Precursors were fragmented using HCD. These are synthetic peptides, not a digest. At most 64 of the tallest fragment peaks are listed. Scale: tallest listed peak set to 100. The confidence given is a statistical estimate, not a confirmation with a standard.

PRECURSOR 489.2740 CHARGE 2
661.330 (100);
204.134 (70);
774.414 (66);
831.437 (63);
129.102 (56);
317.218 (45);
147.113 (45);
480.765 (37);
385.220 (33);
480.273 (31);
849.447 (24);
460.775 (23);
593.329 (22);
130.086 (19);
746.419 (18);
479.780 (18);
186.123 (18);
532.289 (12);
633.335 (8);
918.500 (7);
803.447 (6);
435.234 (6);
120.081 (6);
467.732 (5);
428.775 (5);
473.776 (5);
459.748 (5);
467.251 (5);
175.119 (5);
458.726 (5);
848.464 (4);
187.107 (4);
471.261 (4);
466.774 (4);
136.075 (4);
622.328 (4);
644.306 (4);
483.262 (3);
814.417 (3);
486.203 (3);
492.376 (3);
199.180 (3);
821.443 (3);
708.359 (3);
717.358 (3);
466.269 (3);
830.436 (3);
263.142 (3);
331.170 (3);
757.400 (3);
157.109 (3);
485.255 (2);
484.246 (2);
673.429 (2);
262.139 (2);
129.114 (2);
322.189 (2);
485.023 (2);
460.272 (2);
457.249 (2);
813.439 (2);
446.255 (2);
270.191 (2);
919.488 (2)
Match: RLDFELGK
Confidence in the match: 0.99
Cleavages seen: 7 of 7
Residues whose order the peaks leave open: none
Matched peaks: b5 (661.33), y2 (204.13), b6 (774.41), b7 (831.44), y1-H2O (129.10), y3 (317.22), y1 (147.11), parent-NH3++ (480.77), b3 (385.22), parent-H2O++ (480.27), y5 (593.33), y1-NH3 (130.09), a6 (746.42), y2-H2O (186.12), b4 (532.29), a5 (633.34), immonium F (120.08), y2-NH3 (187.11), b5-NH3 (644.31), b7-NH3 (814.42), y7 (821.44), y6 (708.36), b5++ (331.17), a1 (129.11), y4 (446.26), b2 (270.19)